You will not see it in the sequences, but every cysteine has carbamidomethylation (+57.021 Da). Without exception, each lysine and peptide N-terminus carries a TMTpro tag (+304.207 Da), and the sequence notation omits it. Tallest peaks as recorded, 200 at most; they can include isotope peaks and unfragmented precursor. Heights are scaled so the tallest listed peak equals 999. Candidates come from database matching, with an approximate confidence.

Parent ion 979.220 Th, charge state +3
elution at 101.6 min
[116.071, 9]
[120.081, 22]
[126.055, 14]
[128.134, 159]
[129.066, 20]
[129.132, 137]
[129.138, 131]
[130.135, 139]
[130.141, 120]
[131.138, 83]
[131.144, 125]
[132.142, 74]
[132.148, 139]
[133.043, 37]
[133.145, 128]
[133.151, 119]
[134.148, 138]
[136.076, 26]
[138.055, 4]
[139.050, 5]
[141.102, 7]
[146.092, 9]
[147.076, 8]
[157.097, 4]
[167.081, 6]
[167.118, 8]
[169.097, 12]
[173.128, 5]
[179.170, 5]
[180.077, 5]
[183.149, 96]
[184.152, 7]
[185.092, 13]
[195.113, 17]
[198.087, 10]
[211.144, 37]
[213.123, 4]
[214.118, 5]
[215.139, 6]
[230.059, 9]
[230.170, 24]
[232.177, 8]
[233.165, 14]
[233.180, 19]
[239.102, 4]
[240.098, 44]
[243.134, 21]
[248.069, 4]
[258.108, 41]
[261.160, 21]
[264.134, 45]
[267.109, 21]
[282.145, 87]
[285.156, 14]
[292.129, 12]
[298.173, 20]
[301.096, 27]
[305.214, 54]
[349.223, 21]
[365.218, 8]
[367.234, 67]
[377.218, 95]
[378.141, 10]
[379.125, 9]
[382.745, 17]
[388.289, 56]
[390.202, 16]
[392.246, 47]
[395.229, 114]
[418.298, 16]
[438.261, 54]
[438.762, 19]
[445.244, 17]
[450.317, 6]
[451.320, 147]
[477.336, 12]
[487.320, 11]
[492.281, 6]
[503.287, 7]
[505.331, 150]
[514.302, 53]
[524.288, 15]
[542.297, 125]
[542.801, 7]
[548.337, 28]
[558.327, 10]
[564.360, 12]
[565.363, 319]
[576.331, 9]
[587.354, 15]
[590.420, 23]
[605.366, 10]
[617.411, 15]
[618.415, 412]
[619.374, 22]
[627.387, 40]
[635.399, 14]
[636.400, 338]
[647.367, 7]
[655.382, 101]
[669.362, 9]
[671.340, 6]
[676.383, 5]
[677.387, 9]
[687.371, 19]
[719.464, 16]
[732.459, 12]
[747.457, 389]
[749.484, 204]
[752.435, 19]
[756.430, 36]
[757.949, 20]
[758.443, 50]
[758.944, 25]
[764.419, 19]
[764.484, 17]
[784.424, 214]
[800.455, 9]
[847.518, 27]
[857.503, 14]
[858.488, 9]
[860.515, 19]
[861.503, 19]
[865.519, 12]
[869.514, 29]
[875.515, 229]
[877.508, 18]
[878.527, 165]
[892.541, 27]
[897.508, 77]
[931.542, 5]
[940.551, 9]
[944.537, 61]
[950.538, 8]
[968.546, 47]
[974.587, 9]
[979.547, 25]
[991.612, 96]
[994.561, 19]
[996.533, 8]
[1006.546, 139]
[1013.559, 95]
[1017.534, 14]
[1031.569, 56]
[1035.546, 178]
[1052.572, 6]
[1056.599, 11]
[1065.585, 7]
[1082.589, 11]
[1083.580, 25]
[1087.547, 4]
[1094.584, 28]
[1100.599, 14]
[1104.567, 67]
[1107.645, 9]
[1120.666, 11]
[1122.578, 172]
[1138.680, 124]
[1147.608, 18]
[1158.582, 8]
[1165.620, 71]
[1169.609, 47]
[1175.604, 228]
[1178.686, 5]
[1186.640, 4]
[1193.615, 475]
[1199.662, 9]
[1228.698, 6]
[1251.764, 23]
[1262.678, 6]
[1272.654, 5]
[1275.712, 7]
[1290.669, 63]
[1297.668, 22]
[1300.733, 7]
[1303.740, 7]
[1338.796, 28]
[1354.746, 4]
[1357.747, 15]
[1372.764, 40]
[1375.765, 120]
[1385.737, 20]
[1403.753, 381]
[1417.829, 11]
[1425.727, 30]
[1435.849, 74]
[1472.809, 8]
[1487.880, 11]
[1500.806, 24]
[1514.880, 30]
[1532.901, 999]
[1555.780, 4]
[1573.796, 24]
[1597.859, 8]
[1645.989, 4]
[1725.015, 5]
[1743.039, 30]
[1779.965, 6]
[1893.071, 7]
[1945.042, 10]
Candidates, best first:
#1 SLIEQCSAPLPPSIFLELANK	99%
Formula: C121[13C]14H221N27[15N]4O38S
Calculated mass: 2934.6386 Da
Intensity explained: 80%
Interpreted peaks:
1532.901: y11
1193.615: b8
618.415: b3
747.457: b4
1403.753: b10
636.400: y3
565.363: y2
875.515: b5
1175.604: b8-H2O
749.484: y4
1035.546: b6
1122.578: b7
878.527: y5
128.134: tag reporter
505.331: b2
451.320: y1
132.148: tag reporter
130.135: tag reporter
134.148: tag reporter
129.132: tag reporter
129.138: tag reporter
133.145: tag reporter
542.297: internal-PPSIF
131.144: tag reporter
1138.680: y7
1375.765: a10
130.141: tag reporter
133.151: tag reporter
395.229: internal-LPPS
655.382: internal-PPSIFL
183.149: internal-PL-CO
991.612: y6
282.145: internal-PPS
131.138: tag reporter
132.142: tag reporter
1435.849: y10
1165.620: a8
1104.567: b7-H2O
1290.669: b9
305.214: tag ion
758.443: y11-NH3 2+
392.246: b1
264.134: internal-PPS-H2O
240.098: internal-EQ-H2O
258.108: internal-EQ
133.043: immonium C(cam)
211.144: internal-PL
1514.880: y11-H2O
1743.039: y13
1094.584: a7
548.337: y2-NH3
1338.796: y9
847.518: a5
758.944: y11-NH3 2+ isotope
1500.806: b11
1251.764: y8
590.420: a3
619.374: y3-NH3
120.081: immonium F
243.134: internal-IE
261.160: internal-IF
1385.737: b10-H2O
757.949: y11-H2O 2+
860.515: y5-H2O
687.371: internal-PSIFLE
861.503: y5-NH3
445.244: internal-PSIF
195.113: internal-PP
390.202: internal-FLE
719.464: a4
1017.534: b6-H2O
233.165: internal-IF-CO
857.503: b5-H2O
185.092: internal-PS
732.459: y4-NH3
477.336: a2
169.097: internal-AP
1417.829: y10-H2O
1120.666: y7-H2O
487.320: b2-H2O
1945.042: b15
558.327: internal-PSIFL
605.366: internal-PLPPSI
230.059: internal-CS-H2O
974.587: y6-NH3
858.488: b5-NH3
1597.859: b12
167.118: internal-PP-CO
1472.809: a11
184.152: internal-PL-CO isotope
141.102: internal-AP-CO
503.287: internal-IFLE
492.281: internal-PLPPS
215.139: internal-IE-CO
167.081: internal-PS-H2O
1779.965: b14-H2O
1262.678: a9
1272.654: b9-H2O
1725.015: y13-H2O
1645.989: y12
248.069: internal-CS
157.097: internal-PS-CO

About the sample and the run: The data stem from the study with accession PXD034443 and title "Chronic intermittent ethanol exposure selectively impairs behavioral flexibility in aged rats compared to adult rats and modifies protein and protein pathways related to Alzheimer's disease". The sample was sourced from Rattus norvegicus. Sample details: material: hippocampus; time: aged (70 weeks old at start); tmt mix: ethanol gavage and water gavage rats; fraction: 13. The protein sample was treated with trypsin for digestion. Tandem mass spectra were obtained on Q Exactive HF.